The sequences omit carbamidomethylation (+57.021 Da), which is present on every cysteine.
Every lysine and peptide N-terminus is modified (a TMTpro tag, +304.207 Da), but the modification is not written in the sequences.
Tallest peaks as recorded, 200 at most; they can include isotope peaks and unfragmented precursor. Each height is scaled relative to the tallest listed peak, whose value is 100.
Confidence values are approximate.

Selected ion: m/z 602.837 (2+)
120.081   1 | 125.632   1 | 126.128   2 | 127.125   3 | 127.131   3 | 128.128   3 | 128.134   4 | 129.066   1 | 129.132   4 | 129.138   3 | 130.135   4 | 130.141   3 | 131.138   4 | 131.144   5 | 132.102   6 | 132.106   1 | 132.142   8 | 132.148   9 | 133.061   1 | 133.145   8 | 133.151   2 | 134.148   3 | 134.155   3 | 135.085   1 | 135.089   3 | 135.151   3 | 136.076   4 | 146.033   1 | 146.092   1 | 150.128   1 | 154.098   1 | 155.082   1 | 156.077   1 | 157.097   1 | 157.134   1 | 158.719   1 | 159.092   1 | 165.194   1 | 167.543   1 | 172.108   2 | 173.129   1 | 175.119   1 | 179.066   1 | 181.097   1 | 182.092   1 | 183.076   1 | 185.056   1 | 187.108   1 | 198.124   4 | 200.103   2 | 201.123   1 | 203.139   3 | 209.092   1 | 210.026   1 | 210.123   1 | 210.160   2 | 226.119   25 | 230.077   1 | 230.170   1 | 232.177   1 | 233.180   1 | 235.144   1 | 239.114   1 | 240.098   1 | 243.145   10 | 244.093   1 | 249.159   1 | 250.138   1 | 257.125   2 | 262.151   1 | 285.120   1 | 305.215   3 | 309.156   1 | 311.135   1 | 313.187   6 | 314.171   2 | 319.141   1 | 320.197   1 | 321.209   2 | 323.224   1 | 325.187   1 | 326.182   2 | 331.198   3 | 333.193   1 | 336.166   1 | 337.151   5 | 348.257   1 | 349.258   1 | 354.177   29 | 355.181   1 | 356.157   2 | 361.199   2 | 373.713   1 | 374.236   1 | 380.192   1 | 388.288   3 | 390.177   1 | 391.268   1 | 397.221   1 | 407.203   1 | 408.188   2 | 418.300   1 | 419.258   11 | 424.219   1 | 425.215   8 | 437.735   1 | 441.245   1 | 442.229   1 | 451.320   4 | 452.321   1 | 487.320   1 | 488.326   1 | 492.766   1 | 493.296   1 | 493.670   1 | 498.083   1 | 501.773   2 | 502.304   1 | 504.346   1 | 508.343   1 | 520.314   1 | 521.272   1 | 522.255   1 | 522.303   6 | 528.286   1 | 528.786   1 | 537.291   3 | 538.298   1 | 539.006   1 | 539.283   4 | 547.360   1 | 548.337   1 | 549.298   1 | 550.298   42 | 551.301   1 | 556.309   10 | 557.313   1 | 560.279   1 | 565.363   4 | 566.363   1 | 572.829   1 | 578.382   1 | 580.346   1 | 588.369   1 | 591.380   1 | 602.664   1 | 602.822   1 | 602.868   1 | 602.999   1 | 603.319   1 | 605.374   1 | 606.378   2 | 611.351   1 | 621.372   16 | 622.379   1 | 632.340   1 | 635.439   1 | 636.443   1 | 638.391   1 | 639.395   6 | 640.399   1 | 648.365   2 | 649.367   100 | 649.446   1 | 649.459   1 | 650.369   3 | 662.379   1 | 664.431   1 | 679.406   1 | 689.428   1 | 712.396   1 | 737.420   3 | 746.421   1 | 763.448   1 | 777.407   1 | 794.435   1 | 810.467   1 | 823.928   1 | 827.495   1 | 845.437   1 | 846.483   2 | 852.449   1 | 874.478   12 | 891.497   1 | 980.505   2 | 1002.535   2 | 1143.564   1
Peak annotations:
- tag reporter, 126.128
- tag reporter, 127.125
- tag reporter, 127.131
- tag reporter, 128.128
- tag reporter, 128.134
- tag reporter, 129.132
- tag reporter, 129.138
- tag reporter, 130.135
- tag reporter, 130.141
- tag reporter, 131.138
- tag reporter, 131.144
- tag reporter, 132.142
- tag reporter, 132.148
- tag reporter, 133.145
- tag reporter, 133.151
- tag reporter, 134.148
- tag reporter, 134.155
- tag reporter, 135.151
- internal QA-CO, 172.108
- internal PQ-CO, 198.124
- internal QA, 200.103
- y_2, 203.139
- internal PQ, 226.119
- internal QQ, 257.125
- intact tag, 305.215
- y_3-H2O, 313.187
- y_3-NH3, 314.171
- internal VPQ, 325.187
- y_3, 331.198
- internal PQQ, 354.177
- internal PQQ isotope, 355.181
- b_1, 419.258
- internal PQQA, 425.215
- y_4-H2O, 441.245
- y_4-NH3, 442.229
- a_2, 522.303
- y_5-NH3, 539.283
- b_2, 550.298
- b_2 isotope, 551.301
- y_5, 556.309
- y_5 isotope, 557.313
- a_3, 621.372
- a_3 isotope, 622.379
- b_3-NH3, 632.340
- b_3, 649.367
- b_3 isotope, 650.369
- b_4, 746.421
- a_5, 846.483
- b_5, 874.478
- b_6, 1002.535
Candidate: NMVPQQAL (0.98)
PTMs: only the fixed ones
Molecular formula: C46[13C]7H90N12[15N]2O15S
Calculated monoisotopic mass: 1203.6606 Da
Intensity explained: 73%
Observed mass: 1203.659 Da
Peptide ends: one end was not made by the enzyme

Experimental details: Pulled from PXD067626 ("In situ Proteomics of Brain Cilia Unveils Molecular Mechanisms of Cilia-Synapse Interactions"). The sample material stems from Mus musculus. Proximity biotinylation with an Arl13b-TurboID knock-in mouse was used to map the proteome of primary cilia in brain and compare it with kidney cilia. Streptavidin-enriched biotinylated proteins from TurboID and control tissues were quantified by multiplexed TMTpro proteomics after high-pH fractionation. Sample details: extract: streptavidin-enriched biotinylated proteins; fraction: fraction 6. Enzyme used for proteolysis: trypsin. The experiment used HCD for fragmentation.